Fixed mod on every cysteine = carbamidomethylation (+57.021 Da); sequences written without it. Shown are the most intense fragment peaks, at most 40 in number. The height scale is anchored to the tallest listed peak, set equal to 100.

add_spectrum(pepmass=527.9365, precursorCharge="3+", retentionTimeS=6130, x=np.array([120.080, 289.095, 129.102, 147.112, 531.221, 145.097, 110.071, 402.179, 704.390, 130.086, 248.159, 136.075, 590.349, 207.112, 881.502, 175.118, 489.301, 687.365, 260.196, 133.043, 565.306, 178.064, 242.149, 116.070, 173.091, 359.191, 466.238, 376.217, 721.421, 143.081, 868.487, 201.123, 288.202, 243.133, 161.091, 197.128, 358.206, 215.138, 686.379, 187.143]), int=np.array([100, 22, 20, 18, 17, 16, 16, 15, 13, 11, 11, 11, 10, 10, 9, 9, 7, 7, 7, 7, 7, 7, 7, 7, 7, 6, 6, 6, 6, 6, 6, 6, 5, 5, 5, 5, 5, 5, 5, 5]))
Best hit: CQLEISFNTLQTK (0.99)
Chemical formula: C68H112N18O23S | Monoisotopic mass: 1580.7868 Da | Precursor mass error: +0.5 ppm | Explained intensity: 71% | Protein: Actinin alpha 4 (ACTN4, A0A671W9K9) | Measured neutral mass: 1580.788 Da | Order not fixed by the main ion series: C1-Q2, I5-F7
Assigned peaks: 147.11 y1 | 248.16 y2 | 376.22 y3 | 489.30 y4 | 590.35 y5 | 704.39 y6 | 289.10 b2 | 402.18 b3 | 531.22 b4 | 129.10 y1-H2O | 130.09 y1-NH3 | 116.07 y2-NH3^2+ | 358.21 y3-H2O | 359.19 y3-NH3 | 686.38 y6-H2O | 687.37 y6-NH3 | 133.04 a1 | 187.14 int TL-CO | 197.13 int TL-H2O | 201.12 int IS | 215.14 int TL | 242.15 int QL | 243.13 int LE | 120.08 immonium F

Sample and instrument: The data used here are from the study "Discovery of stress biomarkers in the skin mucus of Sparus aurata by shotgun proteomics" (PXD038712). Organism(s): Sparus aurata. Experimental condition: material: skin mucus; treatment: hypoxia. Proteolysis was carried out with trypsin. Spectra were acquired on Q Exactive.